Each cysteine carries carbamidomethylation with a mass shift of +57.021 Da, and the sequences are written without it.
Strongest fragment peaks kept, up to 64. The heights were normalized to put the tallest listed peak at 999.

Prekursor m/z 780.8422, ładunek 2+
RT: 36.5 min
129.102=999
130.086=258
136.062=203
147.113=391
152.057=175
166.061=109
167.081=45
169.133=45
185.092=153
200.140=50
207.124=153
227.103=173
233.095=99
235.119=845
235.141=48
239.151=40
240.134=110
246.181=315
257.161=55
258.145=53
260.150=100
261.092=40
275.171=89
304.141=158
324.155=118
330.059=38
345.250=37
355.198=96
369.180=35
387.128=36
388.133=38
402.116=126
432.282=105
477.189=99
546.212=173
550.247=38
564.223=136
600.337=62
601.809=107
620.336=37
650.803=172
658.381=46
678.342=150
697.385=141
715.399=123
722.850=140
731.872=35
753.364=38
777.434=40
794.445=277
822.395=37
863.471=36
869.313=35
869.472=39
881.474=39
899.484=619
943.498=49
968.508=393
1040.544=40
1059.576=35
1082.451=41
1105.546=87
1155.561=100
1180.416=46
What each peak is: {"147.113": "y1+ +K", "246.181": "y2+ +V", "345.250": "y3+ +V", "432.282": "y4+ +S", "658.381": "y6+ +PE", "715.399": "y7+ +G", "899.484": "y9+ +PS", "650.803": "y12++ +PHS[+79.9663]", "261.092": "b2+ +EM", "129.102": "y1-H2O+", "130.086": "y1-NH3+", "697.385": "y7-H2O+", "881.474": "y9-H2O+", "968.508": "y10-H3PO4+", "601.809": "y12-H3PO4++", "477.189": "b4-H2O+", "564.223": "b5-H3PO4+", "233.095": "a2+", "402.116": "int(PHS[+79.9663])"}
Rank 1: EMPHS[+79.9663]PSGPESVVK
Conf.: near certain
PTMs: phosphorylation on S5; Chemical formula: C63H102N17O25PS; Monoisotopic mass: 1559.6691 Da; Mass error: +0.5 ppm; Intensity explained: 49%; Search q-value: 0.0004

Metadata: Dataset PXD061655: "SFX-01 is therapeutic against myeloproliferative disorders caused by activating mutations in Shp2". Biological source: Mus musculus. Digestion: trypsin. MS/MS acquired on Q Exactive.